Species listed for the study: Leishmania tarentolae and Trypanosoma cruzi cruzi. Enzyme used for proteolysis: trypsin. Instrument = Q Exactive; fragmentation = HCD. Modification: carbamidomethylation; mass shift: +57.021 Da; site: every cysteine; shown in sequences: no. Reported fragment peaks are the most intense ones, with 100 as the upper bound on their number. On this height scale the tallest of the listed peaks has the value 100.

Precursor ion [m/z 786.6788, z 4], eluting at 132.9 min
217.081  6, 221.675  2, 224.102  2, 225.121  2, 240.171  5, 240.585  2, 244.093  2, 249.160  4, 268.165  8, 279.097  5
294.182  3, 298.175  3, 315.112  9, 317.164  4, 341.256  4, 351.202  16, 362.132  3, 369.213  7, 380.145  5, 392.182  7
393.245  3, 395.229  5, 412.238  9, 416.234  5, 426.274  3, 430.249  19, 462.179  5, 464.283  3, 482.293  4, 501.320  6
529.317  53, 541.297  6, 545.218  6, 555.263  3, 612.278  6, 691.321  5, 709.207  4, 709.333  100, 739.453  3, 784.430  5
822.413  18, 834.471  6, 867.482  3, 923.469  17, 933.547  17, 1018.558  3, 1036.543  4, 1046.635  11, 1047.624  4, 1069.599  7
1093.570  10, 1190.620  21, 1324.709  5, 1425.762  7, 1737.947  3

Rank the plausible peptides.
GMKLVPLSKDPPVVLYDTPGLTLPGCFTK (99%)

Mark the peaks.
709.333 is y6 | 529.317 is b5 | 1190.620 is y11 | 430.249 is b4 | 822.413 is y7 | 923.469 is y8 | 1093.570 is y10 | 412.238 is b4-H2O | 315.112 is internal PGC | 268.165 is internal PGL | 392.182 is internal LYD | 1069.599 is b10 | 369.213 is internal TPGL | 541.297 is internal PLSKD | 501.320 is a5 | 217.081 is internal DT | 612.278 is y5 | 395.229 is y3 | 691.321 is y6-H2O | 279.097 is internal YD | 462.179 is internal PGCF | 380.145 is internal YDT | 317.164 is b3 | 1036.543 is y9 | 341.256 is internal KLV | 739.453 is b7 | 426.274 is internal PLSK | 555.263 is y4 | 362.132 is internal YDT-H2O | 294.182 is internal PPV | 298.175 is internal PLS

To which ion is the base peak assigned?
The peak at m/z 709.333 is y6: the last 6 residues (PGCFTK), charge 1+.

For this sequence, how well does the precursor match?
By calculation the m/z is 786.6775, which means an error of +1.6 ppm.